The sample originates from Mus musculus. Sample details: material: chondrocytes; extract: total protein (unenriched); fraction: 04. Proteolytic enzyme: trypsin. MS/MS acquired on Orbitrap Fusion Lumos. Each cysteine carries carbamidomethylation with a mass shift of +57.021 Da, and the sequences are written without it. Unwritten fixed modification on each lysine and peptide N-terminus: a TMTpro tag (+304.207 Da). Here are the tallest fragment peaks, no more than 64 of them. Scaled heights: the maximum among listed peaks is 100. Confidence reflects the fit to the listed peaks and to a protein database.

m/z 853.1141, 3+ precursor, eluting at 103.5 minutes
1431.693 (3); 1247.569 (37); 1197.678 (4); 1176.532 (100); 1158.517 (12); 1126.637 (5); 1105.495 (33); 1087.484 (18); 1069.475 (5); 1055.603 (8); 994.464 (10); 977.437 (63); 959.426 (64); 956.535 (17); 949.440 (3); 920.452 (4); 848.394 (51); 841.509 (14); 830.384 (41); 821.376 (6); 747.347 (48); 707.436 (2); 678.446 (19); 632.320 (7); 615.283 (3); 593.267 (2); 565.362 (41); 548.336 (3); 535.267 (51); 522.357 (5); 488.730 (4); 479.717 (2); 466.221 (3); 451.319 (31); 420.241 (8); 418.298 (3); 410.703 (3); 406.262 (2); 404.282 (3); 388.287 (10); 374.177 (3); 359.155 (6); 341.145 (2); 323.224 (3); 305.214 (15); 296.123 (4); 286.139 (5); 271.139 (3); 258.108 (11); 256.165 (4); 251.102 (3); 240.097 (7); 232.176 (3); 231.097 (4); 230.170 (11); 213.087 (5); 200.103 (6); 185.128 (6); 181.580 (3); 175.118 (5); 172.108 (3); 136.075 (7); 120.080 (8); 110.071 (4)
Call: DDPDTEQAALAAVDYINK, 0.99
Modified residues: only the fixed ones; Calculated monoisotopic mass: 2556.3205 Da; Intensity explained: 87%; Bond coverage: 17 of 17; Cleavage: one end was not made by the enzyme
Peak identities:
1431.693 (3) [b11]; 1247.569 (37) [b9]; 1197.678 (4) [y8]; 1176.532 (100) [b8]; 1158.517 (12) [b8-H2O]; 1126.637 (5) [y7]; 1105.495 (33) [b7]; 1087.484 (18) [b7-H2O]; 1069.475 (5) [?]; 1055.603 (8) [y6]; 994.464 (10) [?]; 977.437 (63) [b6]; 959.426 (64) [b6-H2O]; 956.535 (17) [y5]; 949.440 (3) [a6]; 920.452 (4) [?]; 848.394 (51) [b5]; 841.509 (14) [y4]; 830.384 (41) [b5-H2O]; 821.376 (6) [?]; 747.347 (48) [b4]; 707.436 (2) [?]; 678.446 (19) [y3]; 632.320 (7) [b3]; 615.283 (3) [?]; 593.267 (2) [?]; 565.362 (41) [y2]; 548.336 (3) [y2-NH3]; 535.267 (51) [b2]; 522.357 (5) [?]; 488.730 (4) [?]; 479.717 (2) [?]; 466.221 (3) [?]; 451.319 (31) [y1]; 420.241 (8) [b1]; 418.298 (3) [?]; 410.703 (3) [?]; 406.262 (2) [?]; 404.282 (3) [?]; 388.287 (10) [?]; 374.177 (3) [?]; 359.155 (6) [TEQ internal]; 341.145 (2) [TEQ-H2O internal]; 323.224 (3) [?]; 305.214 (15) [whole tag]; 296.123 (4) [?]; 286.139 (5) [AVD internal]; 271.139 (3) [QAA internal]; 258.108 (11) [EQ internal]; 256.165 (4) [AAL internal]; 251.102 (3) [?]; 240.097 (7) [EQ-H2O internal]; 232.176 (3) [?]; 231.097 (4) [TE internal]; 230.170 (11) [?]; 213.087 (5) [DP internal]; 200.103 (6) [QA internal]; 185.128 (6) [AL internal]; 181.580 (3) [?]; 175.118 (5) [?]; 172.108 (3) [QA-CO internal]; 136.075 (7) [Imm-Y]; 120.080 (8) [?]; 110.071 (4) [?]